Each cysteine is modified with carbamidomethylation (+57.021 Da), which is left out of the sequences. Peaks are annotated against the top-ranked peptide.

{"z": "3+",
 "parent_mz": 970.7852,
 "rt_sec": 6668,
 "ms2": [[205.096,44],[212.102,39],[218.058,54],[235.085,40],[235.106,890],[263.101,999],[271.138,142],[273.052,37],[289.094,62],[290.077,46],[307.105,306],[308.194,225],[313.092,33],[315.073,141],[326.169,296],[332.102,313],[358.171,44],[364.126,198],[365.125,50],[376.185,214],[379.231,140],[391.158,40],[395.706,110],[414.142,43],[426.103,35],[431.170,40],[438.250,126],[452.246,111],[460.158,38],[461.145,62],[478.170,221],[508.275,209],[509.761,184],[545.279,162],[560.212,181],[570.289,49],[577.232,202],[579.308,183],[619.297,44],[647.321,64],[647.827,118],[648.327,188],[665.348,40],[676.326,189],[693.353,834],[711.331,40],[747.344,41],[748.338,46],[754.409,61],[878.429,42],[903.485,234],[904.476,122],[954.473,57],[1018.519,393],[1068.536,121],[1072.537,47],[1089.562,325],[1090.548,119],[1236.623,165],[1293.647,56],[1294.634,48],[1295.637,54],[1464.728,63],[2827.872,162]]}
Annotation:
  307.105 y2+ +CQ
  364.126 y3+ +G
  478.170 y4+ +N
  577.232 y5+ +V
  747.344 y7+ +GI
  263.101 b2+ +DF
  376.185 b3+ +I
  570.289 b5+ +PP
  754.409 b7+ +LA
  1068.536 b10+ +EAN
  1464.728 b14+
  289.094 y2-H2O+
  290.077 y2-NH3+
  460.158 y4-H2O+
  461.145 y4-NH3+
  560.212 y5-NH3+
  358.171 b3-H2O+
  235.106 a2+
  271.138 internal VNG
  308.194 internal IPP
  326.169 internal PID
  332.102 internal NGC
  365.125 internal GFC
  379.231 internal PPLA
  391.158 internal DAFG
  431.170 internal VNGC
  508.275 internal PPLAE
  579.308 internal PPLAEA
Proposed sequence: DFIPPLAEANPIDAFGFCSTGIVNGCQ, 90%
Mods: only the fixed ones; Chemical formula: C129H192N32O41S2; Precursor error: -0.9 ppm; Intensity explained: 54%; Bonds covered: 11 of 26

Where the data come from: Biological source: Phaeocystis antarctica. Proteolytic enzyme: trypsin. MS used: Q Exactive.